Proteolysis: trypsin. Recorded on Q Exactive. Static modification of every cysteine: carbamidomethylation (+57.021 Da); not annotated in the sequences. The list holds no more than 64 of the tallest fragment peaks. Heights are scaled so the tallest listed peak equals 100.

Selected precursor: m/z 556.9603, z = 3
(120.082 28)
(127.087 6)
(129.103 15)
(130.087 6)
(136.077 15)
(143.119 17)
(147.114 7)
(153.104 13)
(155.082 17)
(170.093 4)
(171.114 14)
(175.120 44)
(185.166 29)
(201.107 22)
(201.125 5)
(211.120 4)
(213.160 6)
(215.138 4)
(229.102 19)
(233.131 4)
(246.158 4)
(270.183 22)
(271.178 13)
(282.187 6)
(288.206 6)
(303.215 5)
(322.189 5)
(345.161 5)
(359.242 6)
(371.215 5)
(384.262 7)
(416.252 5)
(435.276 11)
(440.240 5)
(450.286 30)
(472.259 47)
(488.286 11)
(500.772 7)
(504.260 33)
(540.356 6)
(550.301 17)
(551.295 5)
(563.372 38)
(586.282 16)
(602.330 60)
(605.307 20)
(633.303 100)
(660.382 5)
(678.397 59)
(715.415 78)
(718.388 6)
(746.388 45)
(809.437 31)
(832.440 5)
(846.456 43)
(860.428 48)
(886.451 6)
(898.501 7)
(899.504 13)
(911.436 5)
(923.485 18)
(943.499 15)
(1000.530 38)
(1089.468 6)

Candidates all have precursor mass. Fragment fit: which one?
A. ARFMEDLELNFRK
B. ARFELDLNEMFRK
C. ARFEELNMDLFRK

C, namely ARFEELNMDLFRK. The matched b and y ions number 3 for A, 4 for B and 12 for C.

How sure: 99%
What each peak is: b5 = 633.303, y5 = 678.397, b7 = 860.428, b6 = 746.388, y4 = 563.372, b4 = 504.260, y6 = 809.437, y3 = 450.286, immonium F = 120.082, a5 = 605.307, y7 = 923.485, y1-18 = 129.103, y1 = 147.114, y4^2 = 282.187, y1-17 = 130.087, a6 = 718.388, b9-17 = 1089.468, y2 = 303.215, a7 = 832.440, y5-18 = 660.382, b2-17 = 211.120